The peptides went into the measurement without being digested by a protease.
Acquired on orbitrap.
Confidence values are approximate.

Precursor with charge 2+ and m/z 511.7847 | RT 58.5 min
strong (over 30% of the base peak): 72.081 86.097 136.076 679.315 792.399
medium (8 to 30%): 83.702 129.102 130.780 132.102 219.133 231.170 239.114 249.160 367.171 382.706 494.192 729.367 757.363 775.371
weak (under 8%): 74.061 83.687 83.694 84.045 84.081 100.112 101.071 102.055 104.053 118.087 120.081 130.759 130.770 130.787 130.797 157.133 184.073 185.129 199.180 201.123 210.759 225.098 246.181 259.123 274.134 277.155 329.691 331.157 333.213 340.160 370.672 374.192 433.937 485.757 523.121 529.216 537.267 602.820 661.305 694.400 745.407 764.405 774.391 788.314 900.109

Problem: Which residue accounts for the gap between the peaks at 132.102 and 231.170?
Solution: The peaks are 99.068 apart, matching valine (V) with residue mass 99.068.

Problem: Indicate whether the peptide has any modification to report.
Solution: No.

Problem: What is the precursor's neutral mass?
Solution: (m/z − 1.00728) × 2 = 1021.555 Da.

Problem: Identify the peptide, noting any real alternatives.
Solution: THQPTNLVL (confidence 99%)

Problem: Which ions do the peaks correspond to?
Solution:
* 132.102 = y_1
* 231.170 = y_2
* 239.114 = b_2
* 367.171 = b_3
* 679.315 = b_6
* 340.160 = b_6 2+
* 792.399 = b_7
* 274.134 = b_5-H2O 2+
* 661.305 = b_6-H2O
* 331.157 = b_6-H2O 2+
* 774.391 = b_7-H2O
* 775.371 = b_7-NH3
* 74.061 = a_1
* 764.405 = a_7
* 72.081 = V immonium
* 84.045 = Q-NH3 immonium
* 86.097 = L/I immonium
* 101.071 = Q immonium

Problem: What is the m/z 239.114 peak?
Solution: The peak at m/z 239.114 is the ion b_2, which here means the first 2 residues (TH), charge 1+.

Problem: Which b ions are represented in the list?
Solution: b2, b3, b6 and b7.

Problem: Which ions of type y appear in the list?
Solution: y1 and y2.

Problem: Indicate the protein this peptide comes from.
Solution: Endothelin-1 receptor (EDNRA, P25101), residues 51 to 59.